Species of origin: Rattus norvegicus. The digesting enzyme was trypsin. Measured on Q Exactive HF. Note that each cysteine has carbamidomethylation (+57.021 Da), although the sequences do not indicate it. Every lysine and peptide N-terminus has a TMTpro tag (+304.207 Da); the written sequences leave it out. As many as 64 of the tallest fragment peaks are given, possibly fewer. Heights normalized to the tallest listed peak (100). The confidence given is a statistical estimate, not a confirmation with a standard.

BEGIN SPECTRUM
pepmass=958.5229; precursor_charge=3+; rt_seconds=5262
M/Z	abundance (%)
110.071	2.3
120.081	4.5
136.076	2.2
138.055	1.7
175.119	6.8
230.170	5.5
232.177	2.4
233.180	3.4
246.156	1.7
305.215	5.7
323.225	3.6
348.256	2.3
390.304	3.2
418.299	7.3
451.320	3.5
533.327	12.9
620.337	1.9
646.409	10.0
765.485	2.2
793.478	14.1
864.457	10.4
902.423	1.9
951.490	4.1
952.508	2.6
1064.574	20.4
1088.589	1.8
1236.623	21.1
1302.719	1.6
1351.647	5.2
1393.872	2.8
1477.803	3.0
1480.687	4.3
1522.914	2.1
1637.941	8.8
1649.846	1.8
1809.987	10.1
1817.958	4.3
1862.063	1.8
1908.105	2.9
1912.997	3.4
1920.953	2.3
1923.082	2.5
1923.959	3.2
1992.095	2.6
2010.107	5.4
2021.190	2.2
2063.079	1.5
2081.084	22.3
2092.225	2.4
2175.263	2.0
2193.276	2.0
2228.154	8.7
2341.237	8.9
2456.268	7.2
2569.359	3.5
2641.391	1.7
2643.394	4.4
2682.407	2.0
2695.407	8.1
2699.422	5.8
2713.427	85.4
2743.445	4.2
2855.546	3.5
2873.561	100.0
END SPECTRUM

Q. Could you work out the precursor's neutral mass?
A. Take the m/z, subtract 1.00728, multiply what remains by 3, and you get 2872.547 Da.

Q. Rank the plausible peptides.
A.
- IDIFPAKEN[+0.9840]GDLSPFSGTSLR	almost certain

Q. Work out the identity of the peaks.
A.
y1 +R	175.119
y6	620.337
y8 +PF	864.457
y9 +S	951.490
y10 +L	1064.574
y12 +GD	1236.623
y13 +N[+0.9840]	1351.647
y14 +E	1480.687
y15 +K	1912.997
y17 +PA	2081.084
y18 +F	2228.154
y20 +DI	2456.268
b1 +I	418.299
b2 +D	533.327
b3 +I	646.409
b4 +F	793.478
b7 +PAK	1393.872
b8 +E	1522.914
b9 +N[+0.9840]	1637.941
b11 +GD	1809.987
b12 +L	1923.082
b13 +S	2010.107
b20	2699.422
y17-H2O	2063.079
b13-H2O	1992.095
b20-NH3	2682.407
a1	390.304
a4	765.485
prec	2873.561
immonium F	120.081
whole tag	305.215

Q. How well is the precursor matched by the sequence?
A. Calc. m/z 958.5229, error 0.0 ppm.

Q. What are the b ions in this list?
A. b1, b2, b3, b4, b7, b8, b9, b11, b12, b13 and b20.

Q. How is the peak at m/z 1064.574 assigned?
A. m/z 1064.574: y10, the last 10 residues (LSPFSGTSLR), charge 1+.

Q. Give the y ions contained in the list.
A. y1, y6, y8, y9, y10, y12, y13, y14, y15, y17, y18 and y20.